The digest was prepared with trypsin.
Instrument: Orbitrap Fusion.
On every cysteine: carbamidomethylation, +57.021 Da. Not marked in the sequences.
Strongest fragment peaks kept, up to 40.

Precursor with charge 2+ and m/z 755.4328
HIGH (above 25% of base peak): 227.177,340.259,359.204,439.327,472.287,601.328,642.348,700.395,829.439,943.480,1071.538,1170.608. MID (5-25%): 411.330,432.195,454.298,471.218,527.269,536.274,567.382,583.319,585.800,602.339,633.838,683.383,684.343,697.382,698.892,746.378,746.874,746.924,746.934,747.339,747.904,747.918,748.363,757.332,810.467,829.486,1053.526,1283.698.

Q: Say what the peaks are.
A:
359.204 y3
472.287 y4
601.328 y5
700.395 y6
829.439 y7
943.480 y8
1071.538 y9
536.274 y9^2
1170.608 y10
585.800 y10^2
1283.698 y11
642.348 y11^2
698.892 y12^2
227.177 b2
340.259 b3
439.327 b4
567.382 b5
810.467 b7
583.319 y5-H2O
1053.526 y9-H2O
527.269 y9-H2O^2
633.838 y11-NH3^2
411.330 a4
746.924 precursor-NH3^2
454.298 internal ILVQ
471.218 internal VQNE

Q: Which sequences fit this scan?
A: IILVQNEVELPSR
Certainty: 99%

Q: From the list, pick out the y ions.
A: y3, y4, y5, y6, y7, y8, y9, y10, y11 and y12.

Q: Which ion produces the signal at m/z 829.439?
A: Ion: y7. m/z: 829.439. Corresponds to the last 7 residues (EVELPSR), charge 1+.

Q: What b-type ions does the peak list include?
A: b2, b3, b4, b5 and b7.

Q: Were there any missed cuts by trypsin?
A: The peptide contains none.